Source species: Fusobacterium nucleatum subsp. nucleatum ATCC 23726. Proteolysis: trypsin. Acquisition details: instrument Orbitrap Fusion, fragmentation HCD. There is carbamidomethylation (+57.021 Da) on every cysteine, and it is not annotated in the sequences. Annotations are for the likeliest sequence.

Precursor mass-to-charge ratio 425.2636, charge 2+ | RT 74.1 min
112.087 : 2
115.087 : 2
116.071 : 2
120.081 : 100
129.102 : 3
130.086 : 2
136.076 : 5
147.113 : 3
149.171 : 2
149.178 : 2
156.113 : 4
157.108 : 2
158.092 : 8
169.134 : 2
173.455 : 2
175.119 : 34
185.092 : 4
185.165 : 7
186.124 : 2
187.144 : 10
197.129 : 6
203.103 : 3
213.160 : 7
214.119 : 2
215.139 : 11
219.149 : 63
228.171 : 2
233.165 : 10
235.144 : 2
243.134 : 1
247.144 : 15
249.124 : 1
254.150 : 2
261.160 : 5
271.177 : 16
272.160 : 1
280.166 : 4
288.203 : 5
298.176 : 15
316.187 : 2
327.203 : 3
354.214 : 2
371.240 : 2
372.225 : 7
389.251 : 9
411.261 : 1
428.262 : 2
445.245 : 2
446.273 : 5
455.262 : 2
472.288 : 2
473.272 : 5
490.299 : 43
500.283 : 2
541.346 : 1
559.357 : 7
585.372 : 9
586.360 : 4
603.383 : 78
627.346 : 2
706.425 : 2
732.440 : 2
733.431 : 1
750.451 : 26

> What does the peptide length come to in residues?
A total of 7 residues.

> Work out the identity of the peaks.
* 175.119 = y1
* 288.203 = y2
* 389.251 = y3
* 490.299 = y4
* 603.383 = y5
* 750.451 = y6
* 247.144 = b2
* 157.108 = y1-18
* 158.092 = y1-17
* 271.177 = y2-17
* 371.240 = y3-18
* 372.225 = y3-17
* 472.288 = y4-18
* 473.272 = y4-17
* 585.372 = y5-18
* 586.360 = y5-17
* 732.440 = y6-18
* 733.431 = y6-17
* 219.149 = a2
* 185.092 = internal-TT-18
* 187.144 = internal-LT-28
* 197.129 = internal-LT-18
* 203.103 = internal-TT
* 215.139 = internal-LT
* 233.165 = internal-FL-28
* 261.160 = internal-FL
* 298.176 = internal-LTT-18
* 316.187 = internal-LTT
* 112.087 = imm R-17
* 120.081 = imm F

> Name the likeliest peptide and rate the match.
{"VFLTTLR": "99%"}